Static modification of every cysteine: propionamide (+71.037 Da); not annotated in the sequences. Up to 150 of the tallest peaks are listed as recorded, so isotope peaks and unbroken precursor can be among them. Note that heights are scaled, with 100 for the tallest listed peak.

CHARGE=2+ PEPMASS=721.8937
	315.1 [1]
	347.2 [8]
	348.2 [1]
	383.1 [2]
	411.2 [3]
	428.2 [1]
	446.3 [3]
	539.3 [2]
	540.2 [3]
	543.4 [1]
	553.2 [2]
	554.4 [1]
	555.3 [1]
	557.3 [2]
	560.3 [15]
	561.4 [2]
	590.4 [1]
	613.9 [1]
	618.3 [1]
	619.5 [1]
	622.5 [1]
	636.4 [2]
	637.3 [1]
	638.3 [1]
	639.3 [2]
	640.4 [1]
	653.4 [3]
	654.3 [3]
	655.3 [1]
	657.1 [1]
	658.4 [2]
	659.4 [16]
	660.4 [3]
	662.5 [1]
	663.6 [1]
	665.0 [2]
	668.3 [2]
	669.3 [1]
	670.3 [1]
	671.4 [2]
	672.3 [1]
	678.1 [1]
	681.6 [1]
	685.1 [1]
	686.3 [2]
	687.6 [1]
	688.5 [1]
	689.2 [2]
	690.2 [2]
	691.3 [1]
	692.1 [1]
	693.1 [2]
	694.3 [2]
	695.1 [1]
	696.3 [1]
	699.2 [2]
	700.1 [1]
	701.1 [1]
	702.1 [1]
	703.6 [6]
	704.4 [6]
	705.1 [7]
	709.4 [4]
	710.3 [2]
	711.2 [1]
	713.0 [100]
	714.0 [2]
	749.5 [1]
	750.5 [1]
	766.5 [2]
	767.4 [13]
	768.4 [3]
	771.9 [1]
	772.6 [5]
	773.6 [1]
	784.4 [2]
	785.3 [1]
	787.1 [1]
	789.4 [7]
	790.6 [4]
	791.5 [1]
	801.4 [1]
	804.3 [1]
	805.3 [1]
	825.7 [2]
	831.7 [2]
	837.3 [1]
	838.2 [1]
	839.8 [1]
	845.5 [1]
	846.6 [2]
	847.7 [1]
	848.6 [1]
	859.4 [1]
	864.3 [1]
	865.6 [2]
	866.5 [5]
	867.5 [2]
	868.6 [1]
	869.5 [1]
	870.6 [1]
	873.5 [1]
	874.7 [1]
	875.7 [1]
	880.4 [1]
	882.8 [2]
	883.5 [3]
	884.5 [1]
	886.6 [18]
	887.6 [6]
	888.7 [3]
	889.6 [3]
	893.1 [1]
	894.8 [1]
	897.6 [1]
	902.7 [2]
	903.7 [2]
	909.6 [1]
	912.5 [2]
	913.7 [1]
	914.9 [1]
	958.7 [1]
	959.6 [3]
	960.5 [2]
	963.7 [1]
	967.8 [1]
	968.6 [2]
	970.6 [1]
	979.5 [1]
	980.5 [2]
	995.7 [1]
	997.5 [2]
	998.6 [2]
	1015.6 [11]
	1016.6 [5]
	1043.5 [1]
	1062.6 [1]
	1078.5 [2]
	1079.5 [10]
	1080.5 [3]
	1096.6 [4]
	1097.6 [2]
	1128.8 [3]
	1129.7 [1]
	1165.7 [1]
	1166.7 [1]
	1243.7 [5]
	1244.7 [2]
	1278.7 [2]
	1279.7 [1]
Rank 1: QADLENLVNVSIK
Certainty: confident
Close rivals: nothing close
Elemental formula: C62H107N17O22
Monoisotopic mass: 1441.7777 Da
Intensity explained: 59%
Precursor neutral mass: 1441.773 Da
Annotated peaks:
347.2,y3
411.2,b4-NH3
446.3,y4
540.2,b5-NH3
560.3,y5
561.4,y5 13C
653.4,b6-H2O
659.4,y6
660.4,y6 13C
713.0,prec-H2O^2
766.5,b7-H2O
767.4,b7-NH3
768.4,b7-NH3 13C
772.6,y7
773.6,y7 13C
784.4,b7
785.3,b7 13C
865.6,b8-H2O
866.5,b8-NH3
867.5,b8-NH3 13C
883.5,b8
884.5,b8 13C
886.6,y8
887.6,y8 13C
998.6,y9-NH3
1015.6,y9
1016.6,y9 13C
1079.5,b10-NH3
1080.5,b10-NH3 13C
1096.6,b10
1097.6,b10 13C
1128.8,y10
1129.7,y10 13C
1243.7,y11
1244.7,y11 13C

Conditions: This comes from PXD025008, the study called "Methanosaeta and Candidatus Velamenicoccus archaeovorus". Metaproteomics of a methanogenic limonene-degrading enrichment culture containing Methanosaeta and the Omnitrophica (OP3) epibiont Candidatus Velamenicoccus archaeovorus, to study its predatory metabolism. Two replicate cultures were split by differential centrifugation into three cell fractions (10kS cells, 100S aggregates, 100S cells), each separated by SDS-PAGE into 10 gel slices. Experimental condition: run type: fraction series; organism: Methanosaeta and Candidatus Velamenicoccus archaeovorus (enrichment culture); material: cells; medium: methanogenic medium with limonene as carbon source; fraction: gel slice 10. The enzyme used for digestion was trypsin. How were the spectra acquired? On LTQ Orbitrap Velos, using CID. Low-resolution MS/MS; allow 0.5 m/z on fragment masses.